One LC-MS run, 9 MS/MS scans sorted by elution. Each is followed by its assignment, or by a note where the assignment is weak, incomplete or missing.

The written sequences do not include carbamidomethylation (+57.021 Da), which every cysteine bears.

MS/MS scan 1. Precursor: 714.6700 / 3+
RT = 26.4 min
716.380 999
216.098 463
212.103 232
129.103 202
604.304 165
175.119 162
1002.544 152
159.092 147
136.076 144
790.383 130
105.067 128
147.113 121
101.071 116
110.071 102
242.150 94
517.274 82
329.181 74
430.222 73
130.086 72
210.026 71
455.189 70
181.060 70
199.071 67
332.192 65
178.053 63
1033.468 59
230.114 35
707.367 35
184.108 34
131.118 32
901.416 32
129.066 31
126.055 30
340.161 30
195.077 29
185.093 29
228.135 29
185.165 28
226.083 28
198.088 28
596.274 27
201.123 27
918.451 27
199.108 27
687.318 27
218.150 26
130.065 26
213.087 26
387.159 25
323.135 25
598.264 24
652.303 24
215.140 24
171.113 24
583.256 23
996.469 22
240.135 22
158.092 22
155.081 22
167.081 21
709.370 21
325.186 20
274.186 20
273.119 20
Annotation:
  101.071 imm. Q
  129.103 y1-H2O
  130.086 y1-NH3
  147.113 y1
  159.092 imm. W
  198.088 b2-H2O
  199.071 b2-NH3
  201.123 y2-NH3
  216.098 b2
  218.150 y2
  273.119 internal-SGQ
  329.181 b3
  332.192 y3
  340.161 internal-PNQ
  387.159 internal-SGQN
  455.189 internal-PNQD
  517.274 y5
  604.304 y6
  790.383 y7
  901.416 y8-NH3
  918.451 y8
  1033.468 y9
Candidates, best first:
1. SQIQTPNPNQDQWSGQNAK selected as M+1, probability 0.50
2. SQIQTPNPN[Deamidated]QDQWSGQNAK, probability 0.15
3. SQIQTPNPNQ[Deamidated]DQWSGQNAK, probability 0.10
4. SQIQ[Deamidated]TPNPNQDQWSGQNAK, probability 0.05

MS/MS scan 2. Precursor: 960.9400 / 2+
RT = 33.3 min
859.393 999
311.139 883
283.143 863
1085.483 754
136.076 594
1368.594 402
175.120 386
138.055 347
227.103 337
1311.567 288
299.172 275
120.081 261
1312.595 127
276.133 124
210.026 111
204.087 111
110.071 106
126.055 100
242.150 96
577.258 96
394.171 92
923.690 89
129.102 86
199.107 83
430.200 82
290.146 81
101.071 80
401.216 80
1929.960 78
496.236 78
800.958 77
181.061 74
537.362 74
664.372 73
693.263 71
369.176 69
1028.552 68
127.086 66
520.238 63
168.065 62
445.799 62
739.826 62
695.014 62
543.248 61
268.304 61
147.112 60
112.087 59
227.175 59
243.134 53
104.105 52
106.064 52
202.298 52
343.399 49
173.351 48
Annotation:
  101.071 imm. Q
  112.087 imm. R-NH3
  120.081 imm. F
  136.076 imm. Y
  175.120 y1
  199.107 internal-PE-CO
  227.103 internal-PE
  242.150 internal-LQ
  283.143 a2
  290.146 y2
  299.172 internal-LQG
  311.139 b2
  430.200 y8 2+
  520.238 y4
  543.248 y10 2+
  577.258 y5
  739.826 y14-H2O 2+
  859.393 y8
  1085.483 y10
  1311.567 y12
  1368.594 y13
Candidates, best first:
1. FYLQGPEPEPGQGTEDR selected as M+1, probability 0.85

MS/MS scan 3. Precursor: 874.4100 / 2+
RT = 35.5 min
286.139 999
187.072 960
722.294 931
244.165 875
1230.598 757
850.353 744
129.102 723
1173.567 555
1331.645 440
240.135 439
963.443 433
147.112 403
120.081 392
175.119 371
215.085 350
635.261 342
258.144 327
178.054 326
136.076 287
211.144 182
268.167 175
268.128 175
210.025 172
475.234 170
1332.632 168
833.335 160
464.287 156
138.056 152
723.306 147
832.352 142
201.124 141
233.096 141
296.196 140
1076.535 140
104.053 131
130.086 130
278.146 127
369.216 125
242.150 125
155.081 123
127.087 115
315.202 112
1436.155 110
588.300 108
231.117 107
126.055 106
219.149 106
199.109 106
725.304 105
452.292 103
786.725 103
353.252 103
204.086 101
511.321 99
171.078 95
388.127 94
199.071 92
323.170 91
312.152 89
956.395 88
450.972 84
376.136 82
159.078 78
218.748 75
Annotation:
  104.053 imm. M
  127.087 internal-GP-CO
  129.102 y1-H2O
  130.086 y1-NH3
  147.112 y1
  155.081 internal-GP
  159.078 a2
  187.072 b2
  211.144 internal-PL
  215.085 internal-MT-H2O
  231.117 internal-VM
  233.096 internal-MT
  242.150 internal-LQ
  244.165 y2
  258.144 a3
  268.128 b3-H2O
  268.167 internal-GPL
  286.139 b3
  315.202 y3
  369.216 internal-TGPL
  475.234 y4
  635.261 y5
  722.294 y6
  832.352 y7-H2O
  833.335 y7-NH3
  850.353 y7
  963.443 y8
  1076.535 y9
  1173.567 y10
  1230.598 y11
  1331.645 y12
Candidates, best first:
1. EGVMTGPLLQSCCAPK, probability 0.99

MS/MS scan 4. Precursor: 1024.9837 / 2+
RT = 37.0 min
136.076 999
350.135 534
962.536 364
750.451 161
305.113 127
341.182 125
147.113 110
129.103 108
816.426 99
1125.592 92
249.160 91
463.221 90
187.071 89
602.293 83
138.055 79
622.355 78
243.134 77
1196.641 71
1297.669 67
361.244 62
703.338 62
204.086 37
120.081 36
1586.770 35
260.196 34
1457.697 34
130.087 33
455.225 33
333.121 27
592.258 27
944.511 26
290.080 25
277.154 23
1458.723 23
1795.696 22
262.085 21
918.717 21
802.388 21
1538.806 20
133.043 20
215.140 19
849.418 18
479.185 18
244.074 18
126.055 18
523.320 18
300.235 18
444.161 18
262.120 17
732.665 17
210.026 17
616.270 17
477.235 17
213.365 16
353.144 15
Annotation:
  120.081 imm. F
  129.103 y1-H2O
  130.087 y1-NH3
  133.043 imm. C(cam)
  136.076 imm. Y
  147.113 y1
  187.071 b2
  215.140 internal-TL
  243.134 internal-IE
  244.074 internal-CT-H2O
  249.160 internal-YI-CO
  260.196 y2
  262.085 internal-CT
  262.120 internal-NF
  277.154 internal-YI
  290.080 internal-EC
  333.121 internal-CTA
  341.182 internal-PDK
  350.135 b3
  361.244 y3
  455.225 internal-PDKN
  463.221 b4
  477.235 internal-AYIE
  592.258 b5
  602.293 internal-PDKNF
  622.355 y5
  703.338 internal-PDKNFT
  750.451 y6
  944.511 y8-H2O
  962.536 y8
  1125.592 y9
  1196.641 y10
  1297.669 y11
  1457.697 y12
  1586.770 y13
Candidates, best first:
1. DAYIECTAYPDKNFTLK, probability 0.99

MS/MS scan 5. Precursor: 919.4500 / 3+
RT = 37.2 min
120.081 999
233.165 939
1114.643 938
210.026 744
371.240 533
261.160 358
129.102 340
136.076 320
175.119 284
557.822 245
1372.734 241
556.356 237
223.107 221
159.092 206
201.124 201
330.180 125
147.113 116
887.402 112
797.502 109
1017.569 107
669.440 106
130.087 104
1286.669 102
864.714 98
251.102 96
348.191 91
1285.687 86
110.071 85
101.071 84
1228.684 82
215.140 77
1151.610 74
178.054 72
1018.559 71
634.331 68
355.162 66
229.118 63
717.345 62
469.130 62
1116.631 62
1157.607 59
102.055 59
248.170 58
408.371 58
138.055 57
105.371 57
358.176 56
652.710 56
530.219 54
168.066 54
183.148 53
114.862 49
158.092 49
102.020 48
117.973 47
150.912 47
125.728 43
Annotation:
  101.071 imm. Q
  102.055 imm. E
  120.081 imm. F
  136.076 imm. Y
  158.092 y1-NH3
  175.119 y1
  201.124 internal-LS
  223.107 internal-SY-CO
  233.165 a2
  251.102 internal-SY
  261.160 b2
  330.180 b3-H2O
  348.191 b3
  371.240 y3
  556.356 y5
  557.822 y10 2+
  669.440 y6
  797.502 y7
  1114.643 y10
  1228.684 y11
  1285.687 y12
  1372.734 y13
Candidates, best first:
1. FLSYNSGNEEELSGNPGYQLGKPVR selected as M+1, probability 0.90

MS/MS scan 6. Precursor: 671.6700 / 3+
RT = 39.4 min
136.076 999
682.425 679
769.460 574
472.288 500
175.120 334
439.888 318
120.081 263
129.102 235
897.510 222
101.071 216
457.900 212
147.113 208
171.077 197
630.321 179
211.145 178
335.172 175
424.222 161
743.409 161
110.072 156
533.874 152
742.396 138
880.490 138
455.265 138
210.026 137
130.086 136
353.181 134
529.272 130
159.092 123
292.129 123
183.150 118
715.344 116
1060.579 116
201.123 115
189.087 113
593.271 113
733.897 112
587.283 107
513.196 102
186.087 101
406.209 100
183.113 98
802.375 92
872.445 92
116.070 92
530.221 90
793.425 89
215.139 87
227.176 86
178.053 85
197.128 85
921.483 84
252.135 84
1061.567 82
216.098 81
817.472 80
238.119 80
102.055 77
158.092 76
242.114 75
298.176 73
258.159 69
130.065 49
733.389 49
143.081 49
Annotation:
  101.071 imm. Q
  136.076 imm. Y
  158.092 y1-NH3
  175.120 y1
  183.113 internal-LS-H2O
  183.150 internal-PL-CO
  201.123 internal-LS
  211.145 internal-PL
  216.098 b2
  252.135 internal-PPG
  292.129 internal-YQ
  298.176 internal-SPL
  353.181 internal-PPGT
  424.222 internal-PPGTA
  455.265 y4-NH3
  472.288 y4
  513.196 b6-NH3
  530.221 b6
  587.283 internal-PPGTAY
  682.425 y6
  733.389 y14-H2O 2+
  742.396 y14 2+
  769.460 y7
  880.490 y8-NH3
  897.510 y8
  1060.579 y9
Candidates, best first:
1. NTN[Deamidated]AGAPPGTAYQSPLPLSR, probability 0.85

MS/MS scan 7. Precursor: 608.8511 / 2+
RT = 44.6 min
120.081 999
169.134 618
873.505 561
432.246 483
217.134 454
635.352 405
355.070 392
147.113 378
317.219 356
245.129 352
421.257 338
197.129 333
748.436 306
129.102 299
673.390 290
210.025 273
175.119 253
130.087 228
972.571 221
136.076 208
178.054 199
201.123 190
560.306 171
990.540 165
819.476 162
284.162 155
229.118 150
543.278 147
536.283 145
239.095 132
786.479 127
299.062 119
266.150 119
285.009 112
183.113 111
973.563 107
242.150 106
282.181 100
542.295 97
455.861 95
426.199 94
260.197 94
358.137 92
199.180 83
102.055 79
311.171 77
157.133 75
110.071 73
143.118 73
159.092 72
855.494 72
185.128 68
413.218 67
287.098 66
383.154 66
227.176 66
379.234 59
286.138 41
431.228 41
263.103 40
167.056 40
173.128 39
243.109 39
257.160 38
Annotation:
  120.081 imm. F
  129.102 y1-H2O
  130.087 y1-NH3
  147.113 y1
  169.134 internal-PV-CO
  173.128 internal-SI-CO
  183.113 internal-SI-H2O
  197.129 internal-PV
  199.180 internal-IL-CO
  201.123 internal-SI
  217.134 a2
  227.176 internal-IL
  242.150 internal-LQ
  245.129 b2
  260.197 y2
  266.150 internal-PVS-H2O
  284.162 internal-PVS
  286.138 internal-N[Deamidated]GI
  317.219 y3
  413.218 b4-H2O
  431.228 b4
  432.246 y4
  543.278 y5-NH3
  560.306 y5
  673.390 y6
  786.479 y7
  855.494 y8-H2O
  873.505 y8
  972.571 y9
Candidates, best first:
1. FPVSILQN[Deamidated]GIK, probability 0.99

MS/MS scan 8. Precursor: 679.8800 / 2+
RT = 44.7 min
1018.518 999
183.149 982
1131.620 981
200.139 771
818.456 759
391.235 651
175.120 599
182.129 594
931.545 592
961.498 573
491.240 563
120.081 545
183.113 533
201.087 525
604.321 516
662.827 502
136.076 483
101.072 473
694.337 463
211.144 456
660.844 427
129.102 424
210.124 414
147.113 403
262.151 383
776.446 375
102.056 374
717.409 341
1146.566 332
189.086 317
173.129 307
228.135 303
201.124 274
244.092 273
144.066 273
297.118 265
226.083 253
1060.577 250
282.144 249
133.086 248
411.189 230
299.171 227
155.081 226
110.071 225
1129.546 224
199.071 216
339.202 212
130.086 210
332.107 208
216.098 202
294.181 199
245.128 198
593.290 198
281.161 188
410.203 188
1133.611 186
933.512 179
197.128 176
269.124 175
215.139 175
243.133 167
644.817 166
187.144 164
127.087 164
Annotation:
  101.072 a1
  102.056 imm. E
  175.120 y1
  200.139 a2
  210.124 b2-H2O
  228.135 b2
  281.161 b3-H2O
  282.144 b3-NH3
  299.171 b3
  410.203 b4-H2O
  411.189 b4-NH3
  491.240 y5
  604.321 y6
  717.409 y7
  818.456 y8
  931.545 y9
  1060.577 y10
  1131.620 y11
Candidates, best first:
1. QVAELTLLGAGMR, probability 0.99

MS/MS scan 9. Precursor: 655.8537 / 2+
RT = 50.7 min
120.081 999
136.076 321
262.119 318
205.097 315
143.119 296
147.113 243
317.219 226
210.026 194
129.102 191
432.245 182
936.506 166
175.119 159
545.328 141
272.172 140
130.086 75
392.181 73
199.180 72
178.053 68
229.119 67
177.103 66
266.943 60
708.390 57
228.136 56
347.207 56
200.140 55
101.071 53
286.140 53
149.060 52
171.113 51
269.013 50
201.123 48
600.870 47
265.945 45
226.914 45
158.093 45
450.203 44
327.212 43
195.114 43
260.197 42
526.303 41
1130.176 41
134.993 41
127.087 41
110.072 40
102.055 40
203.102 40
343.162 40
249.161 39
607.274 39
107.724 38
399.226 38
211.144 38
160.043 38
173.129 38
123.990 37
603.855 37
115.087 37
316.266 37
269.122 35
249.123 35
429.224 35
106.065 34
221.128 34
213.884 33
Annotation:
  120.081 imm. F
  129.102 y1-H2O
  130.086 y1-NH3
  136.076 imm. Y
  143.119 internal-GI-CO
  147.113 y1
  171.113 internal-GI
  177.103 a2
  201.123 internal-ID-CO
  205.097 b2
  228.136 internal-GGI
  229.119 internal-ID
  260.197 y2
  262.119 b3
  286.140 internal-GID
  317.219 y3
  343.162 internal-GGID
  392.181 internal-DLY
  399.226 internal-GIDL
  432.245 y4
  545.328 y5
  708.390 y6
  936.506 y8
Candidates, best first:
1. FGGIDLYIN[Deamidated]GIK, probability 0.99

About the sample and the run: Material from Homo sapiens was analysed. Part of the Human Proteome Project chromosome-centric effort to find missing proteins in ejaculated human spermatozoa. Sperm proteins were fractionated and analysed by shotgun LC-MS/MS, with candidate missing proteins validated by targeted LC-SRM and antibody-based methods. Sample details: material: ejaculated spermatozoa. Proteins were subjected to digestion with trypsin. Fragmentation was done with HCD.